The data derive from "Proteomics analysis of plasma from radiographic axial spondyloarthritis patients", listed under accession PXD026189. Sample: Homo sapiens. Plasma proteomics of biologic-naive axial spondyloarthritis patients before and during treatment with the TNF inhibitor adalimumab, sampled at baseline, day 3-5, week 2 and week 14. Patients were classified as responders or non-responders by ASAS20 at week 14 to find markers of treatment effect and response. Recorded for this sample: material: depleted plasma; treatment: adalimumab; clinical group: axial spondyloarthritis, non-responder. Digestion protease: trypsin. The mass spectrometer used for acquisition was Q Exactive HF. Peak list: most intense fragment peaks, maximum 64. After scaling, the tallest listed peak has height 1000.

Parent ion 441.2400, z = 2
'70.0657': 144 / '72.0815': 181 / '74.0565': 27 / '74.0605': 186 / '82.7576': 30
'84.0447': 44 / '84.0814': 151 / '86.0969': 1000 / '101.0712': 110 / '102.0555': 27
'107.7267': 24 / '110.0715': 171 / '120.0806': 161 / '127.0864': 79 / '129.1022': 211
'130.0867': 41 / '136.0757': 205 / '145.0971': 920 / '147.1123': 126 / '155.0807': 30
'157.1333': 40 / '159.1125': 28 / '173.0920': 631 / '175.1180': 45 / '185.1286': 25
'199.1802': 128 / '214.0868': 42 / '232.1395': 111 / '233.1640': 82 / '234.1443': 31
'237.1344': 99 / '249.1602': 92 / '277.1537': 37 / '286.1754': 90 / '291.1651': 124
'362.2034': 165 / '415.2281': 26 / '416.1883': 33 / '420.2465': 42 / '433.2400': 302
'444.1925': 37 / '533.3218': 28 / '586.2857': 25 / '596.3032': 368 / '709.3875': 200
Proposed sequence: TALYAAGSK
How sure: 0.99
Molecular formula: C39H64N10O13; Precursor mass error: +0.0 ppm; Intensity explained: 75%; Cleavages seen: 7 of 8; Termini: one end was not made by the enzyme; Stretches of unproven order: T1-A2
Labelled peaks:
- a1, 74.06
- imm(K-17), 84.08
- imm(L/I), 86.10
- y1-18, 129.10
- y1-17, 130.09
- imm(Y), 136.08
- a2, 145.10
- y1, 147.11
- b2-18, 155.08
- int AL-28, 157.13
- b2, 173.09
- int AL, 185.13
- y2, 234.14
- int LY-28, 249.16
- int LY, 277.15
- b3, 286.18
- y3, 291.17
- y4, 362.20
- y5-18, 415.23
- y5, 433.24
- y6, 596.30
- y7, 709.39